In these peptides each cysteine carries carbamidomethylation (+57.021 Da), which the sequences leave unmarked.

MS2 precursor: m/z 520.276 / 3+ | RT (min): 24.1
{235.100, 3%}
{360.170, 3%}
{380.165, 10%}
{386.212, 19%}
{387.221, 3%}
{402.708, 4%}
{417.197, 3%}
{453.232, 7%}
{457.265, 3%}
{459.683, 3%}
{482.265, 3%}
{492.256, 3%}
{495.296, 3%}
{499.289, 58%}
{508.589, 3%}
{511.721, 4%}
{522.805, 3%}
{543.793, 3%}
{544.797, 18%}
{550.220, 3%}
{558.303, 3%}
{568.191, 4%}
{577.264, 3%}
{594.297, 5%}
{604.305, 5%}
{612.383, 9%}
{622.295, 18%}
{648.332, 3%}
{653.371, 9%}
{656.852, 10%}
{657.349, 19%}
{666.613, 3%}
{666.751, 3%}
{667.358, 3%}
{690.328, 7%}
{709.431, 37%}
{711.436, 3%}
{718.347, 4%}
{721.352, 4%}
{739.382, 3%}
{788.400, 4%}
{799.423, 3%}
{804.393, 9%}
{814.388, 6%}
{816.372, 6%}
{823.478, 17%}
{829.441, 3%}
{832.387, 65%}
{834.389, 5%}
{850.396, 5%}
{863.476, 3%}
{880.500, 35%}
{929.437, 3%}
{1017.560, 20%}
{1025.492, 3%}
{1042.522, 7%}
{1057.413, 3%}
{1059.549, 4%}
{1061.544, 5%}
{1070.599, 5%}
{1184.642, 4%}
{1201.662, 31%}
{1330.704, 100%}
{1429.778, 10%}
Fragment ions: 1330.704 y12 | 832.387 b8-H2O | 499.289 y4 | 709.431 y6 | 880.500 y8 | 1201.662 y11 | 1017.560 y9 | 386.212 y3 | 657.349 y12-NH3++ | 544.797 y10++ | 823.478 y7 | 380.165 int AHGN | 656.852 y12-H2O++ | 1429.778 y13 | 612.383 y5 | 1042.522 b10-H2O | 453.232 b4-H2O | 850.396 b8 | 718.347 b7-H2O | 1184.642 y11-NH3 | 482.265 y4-NH3 | 417.197 b8-NH3++ | 863.476 y8-NH3 | 929.437 b9-H2O
Best candidate: EVEIAHGNPLLNPR (prob. 99%)
Modifications: none | Theoretical neutral mass: 1557.8263 Da | Bond coverage: 11 of 13 | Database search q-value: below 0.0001 | Taxon: Periconia digitata | Precursor neutral mass: 1557.806 Da

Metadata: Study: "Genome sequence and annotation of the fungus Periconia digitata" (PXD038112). Taxon: Periconia digitata. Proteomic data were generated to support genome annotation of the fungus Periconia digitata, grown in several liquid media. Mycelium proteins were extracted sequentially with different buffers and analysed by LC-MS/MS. Experimental condition: strain: Y3 (CNCM I-4278); material: mycelium. Enzyme used for proteolysis: trypsin. MS/MS acquired on timsTOF Pro.